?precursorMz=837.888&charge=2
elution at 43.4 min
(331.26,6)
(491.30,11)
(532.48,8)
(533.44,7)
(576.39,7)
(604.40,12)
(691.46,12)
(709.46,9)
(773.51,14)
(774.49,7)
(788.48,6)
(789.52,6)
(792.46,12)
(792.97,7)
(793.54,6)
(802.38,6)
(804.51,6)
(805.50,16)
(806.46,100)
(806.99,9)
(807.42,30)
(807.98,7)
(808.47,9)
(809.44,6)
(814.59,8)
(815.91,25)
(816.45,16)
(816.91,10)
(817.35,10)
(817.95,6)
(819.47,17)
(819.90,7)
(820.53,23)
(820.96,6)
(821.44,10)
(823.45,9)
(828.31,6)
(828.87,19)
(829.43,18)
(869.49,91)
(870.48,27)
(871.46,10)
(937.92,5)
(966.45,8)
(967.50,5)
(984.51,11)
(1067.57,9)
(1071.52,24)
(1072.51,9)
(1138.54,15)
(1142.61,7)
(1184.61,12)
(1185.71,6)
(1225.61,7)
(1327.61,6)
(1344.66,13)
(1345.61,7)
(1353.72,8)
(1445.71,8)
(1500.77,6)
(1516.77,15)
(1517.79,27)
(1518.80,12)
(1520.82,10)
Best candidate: (tmt)-TC(cam)LSN(deam)C(cam)TASQFR
Reliability: confident
Theoretical neutral mass: 1673.7704 Da; Share of listed intensity explained: 50%; Bonds covered: 11 of 11; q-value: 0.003; Observed mass: 1673.761 Da; Stretches of unproven order: none
Labelled peaks: 331.26: b1 | 491.30: b2 | 576.39: a3 | 604.40: b3 | 691.46: b4 | 709.46: y6 | 788.48: b5-H2O | 806.46: b5 | 828.87: precursor-H2O^2 | 869.49: y7 | 870.48: y7+i | 984.51: y8 | 1067.57: b7 | 1071.52: y9 | 1072.51: y9+i | 1138.54: b8 | 1184.61: y10 | 1185.71: y10+i | 1225.61: b9 | 1327.61: y11-NH3 | 1344.66: y11 | 1345.61: y11+i | 1353.72: b10 | 1500.77: b11

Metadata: The sample: organism: Mus musculus; material: cerebral cortex; time: adult; extract: N-glycopeptides (HILIC and multi-lectin enrichment, PNGase F deglycosylated); fraction: 8. The protease used was trypsin. Acquisition: CID on Orbitrap Fusion Lumos. Fragment tolerance: 0.5 m/z.